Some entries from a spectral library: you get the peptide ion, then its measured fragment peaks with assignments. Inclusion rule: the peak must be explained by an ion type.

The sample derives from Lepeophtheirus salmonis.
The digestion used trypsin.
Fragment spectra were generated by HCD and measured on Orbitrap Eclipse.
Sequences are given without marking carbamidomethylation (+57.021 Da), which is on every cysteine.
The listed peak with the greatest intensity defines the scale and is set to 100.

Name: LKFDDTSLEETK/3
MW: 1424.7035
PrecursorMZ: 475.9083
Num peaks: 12
120.08 20 immonium F
129.10 80 y1-18
147.11 14 y1
248.16 60 y2
359.19 27 y3-18
377.20 30 y3
488.24 45 y4-18
506.25 91 y4
619.33 100 y5
702.35 19 b6-18
706.37 58 y6
807.39 23 b7
How sure: near certain